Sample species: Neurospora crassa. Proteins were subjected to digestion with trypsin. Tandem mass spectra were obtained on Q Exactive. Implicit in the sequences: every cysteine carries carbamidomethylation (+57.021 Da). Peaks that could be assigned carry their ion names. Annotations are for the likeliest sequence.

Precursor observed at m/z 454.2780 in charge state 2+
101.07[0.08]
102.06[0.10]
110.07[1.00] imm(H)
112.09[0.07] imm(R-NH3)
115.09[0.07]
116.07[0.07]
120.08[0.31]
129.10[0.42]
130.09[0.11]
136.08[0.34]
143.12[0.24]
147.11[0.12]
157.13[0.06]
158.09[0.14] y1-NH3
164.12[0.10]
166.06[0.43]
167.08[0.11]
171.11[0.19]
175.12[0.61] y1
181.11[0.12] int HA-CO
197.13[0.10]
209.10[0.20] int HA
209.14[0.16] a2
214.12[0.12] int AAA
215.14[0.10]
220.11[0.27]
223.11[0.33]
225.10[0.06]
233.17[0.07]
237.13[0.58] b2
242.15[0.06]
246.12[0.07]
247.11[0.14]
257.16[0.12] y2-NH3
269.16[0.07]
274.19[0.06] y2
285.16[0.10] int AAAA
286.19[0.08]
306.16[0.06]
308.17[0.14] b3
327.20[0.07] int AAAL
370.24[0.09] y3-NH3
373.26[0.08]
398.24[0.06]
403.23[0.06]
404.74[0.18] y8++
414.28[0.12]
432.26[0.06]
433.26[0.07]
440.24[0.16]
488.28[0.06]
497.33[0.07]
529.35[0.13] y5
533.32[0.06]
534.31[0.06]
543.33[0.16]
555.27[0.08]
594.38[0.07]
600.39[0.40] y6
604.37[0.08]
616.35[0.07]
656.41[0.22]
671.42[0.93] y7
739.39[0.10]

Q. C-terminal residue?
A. That is arginine (R).

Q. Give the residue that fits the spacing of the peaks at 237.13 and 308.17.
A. The difference is 71.04, which corresponds to alanine (A), residue mass 71.04.

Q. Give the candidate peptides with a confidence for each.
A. VHAAAALVR
Estimated confidence: almost certain

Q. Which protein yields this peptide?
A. Casein kinase II subunit beta-2 (ckb-2, Q8TG11), residues 196 to 204.

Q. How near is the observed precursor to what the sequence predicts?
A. The deviation from the calculated m/z of 454.2772 is +1.7 ppm.

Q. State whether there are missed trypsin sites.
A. Missed cleavages: none.

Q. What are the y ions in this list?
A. y1, y2, y5, y6, y7 and y8.